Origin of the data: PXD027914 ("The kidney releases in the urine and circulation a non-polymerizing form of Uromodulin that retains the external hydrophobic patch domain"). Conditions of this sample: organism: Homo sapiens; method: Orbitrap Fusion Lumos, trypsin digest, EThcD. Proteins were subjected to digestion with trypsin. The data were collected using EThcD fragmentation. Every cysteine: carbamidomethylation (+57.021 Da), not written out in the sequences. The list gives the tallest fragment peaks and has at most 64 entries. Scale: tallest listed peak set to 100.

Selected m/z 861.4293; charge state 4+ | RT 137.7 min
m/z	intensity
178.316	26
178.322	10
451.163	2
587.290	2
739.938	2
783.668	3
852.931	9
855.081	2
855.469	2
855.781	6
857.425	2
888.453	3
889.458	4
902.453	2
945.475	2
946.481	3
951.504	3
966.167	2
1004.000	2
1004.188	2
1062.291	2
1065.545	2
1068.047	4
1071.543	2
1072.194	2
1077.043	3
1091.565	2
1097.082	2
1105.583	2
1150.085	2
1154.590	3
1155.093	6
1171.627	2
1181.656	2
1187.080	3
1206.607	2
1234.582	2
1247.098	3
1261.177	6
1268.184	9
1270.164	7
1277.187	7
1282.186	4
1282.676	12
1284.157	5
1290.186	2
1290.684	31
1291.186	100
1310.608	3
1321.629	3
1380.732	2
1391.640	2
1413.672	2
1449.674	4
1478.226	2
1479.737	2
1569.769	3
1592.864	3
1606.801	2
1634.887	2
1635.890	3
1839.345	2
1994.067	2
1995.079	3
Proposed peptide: QSGTVKWFNDEKGFGFITPESGPDLFVHFR
Certainty: strong
Mods: none
Chemical formula: C161H228N40O45
Monoisotopic mass: 3441.6782 Da
Mass error: +2.9 ppm
Intensity explained: 7%
Order taken from the database: Q1-K6, W7-F8, D10-E11, G13-S21, G22-D24, L25-H28, F29-R30
Ion assignments: 1071.543 -> z9, 1004.000 -> z18 2+, 1068.047 -> z19 2+, 1247.098 -> z22 2+, 1413.672 -> z24 2+, 951.504 -> c8, 1065.545 -> c9, 1187.080 -> c21 2+, 1321.629 -> c24 2+, 1569.769 -> c28 2+